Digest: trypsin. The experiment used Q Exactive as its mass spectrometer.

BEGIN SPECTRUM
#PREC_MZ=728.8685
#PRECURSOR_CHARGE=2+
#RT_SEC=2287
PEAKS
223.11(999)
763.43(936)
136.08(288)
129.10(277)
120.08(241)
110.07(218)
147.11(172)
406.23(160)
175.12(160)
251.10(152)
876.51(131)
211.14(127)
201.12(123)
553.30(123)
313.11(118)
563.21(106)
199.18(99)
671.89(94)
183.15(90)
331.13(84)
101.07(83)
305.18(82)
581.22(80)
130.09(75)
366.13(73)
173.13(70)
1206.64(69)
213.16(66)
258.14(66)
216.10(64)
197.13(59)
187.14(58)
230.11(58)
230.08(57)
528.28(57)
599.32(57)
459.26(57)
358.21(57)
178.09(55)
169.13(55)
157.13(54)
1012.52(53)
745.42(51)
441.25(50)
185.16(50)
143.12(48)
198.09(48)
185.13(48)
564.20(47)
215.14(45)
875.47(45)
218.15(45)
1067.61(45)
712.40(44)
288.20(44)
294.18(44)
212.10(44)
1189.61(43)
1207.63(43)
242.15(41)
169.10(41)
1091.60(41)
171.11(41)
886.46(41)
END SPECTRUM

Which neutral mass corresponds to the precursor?
1455.722 Da, obtained as 2 × (m/z − 1.00728).

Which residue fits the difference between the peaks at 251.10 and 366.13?
The residue matching the gap of 115.03 is aspartate (D), residue mass 115.03.

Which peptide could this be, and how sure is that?
- SYDNTIPLFTSAK: 99%

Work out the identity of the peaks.
ion	m/z
y1	147.11
y2	218.15
y3	305.18
y4	406.23
y5	553.30
y7	763.43
y8	876.51
y11	1206.64
b2	251.10
b3	366.13
b5	581.22
y1-H2O	129.10
y1-NH3	130.09
y2-NH3	201.12
y7-H2O	745.42
y11-NH3	1189.61
b5-H2O	563.21
a2	223.11
int IP-CO	183.15
int TI-CO	187.14
int TI-H2O	197.13
int NT-H2O	198.09
int IP	211.14
int TI	215.14
int NT	216.10
int DN	230.08
int DNT-H2O	313.11
int DNT	331.13
int PLF	358.21
int PLFT	459.26
immonium F	120.08
immonium Y	136.08

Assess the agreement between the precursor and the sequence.
Taking 728.8696 as the calculated m/z, the error equals -1.4 ppm.

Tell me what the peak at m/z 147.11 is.
The ion at m/z 147.11 is y1, corresponding to the last residue (K), charge 1+.

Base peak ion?
The ion observed at m/z 223.11 is a2. It represents the first 2 residues (SY), charge 1+, minus CO.

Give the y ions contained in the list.
y1, y2, y3, y4, y5, y7, y8 and y11.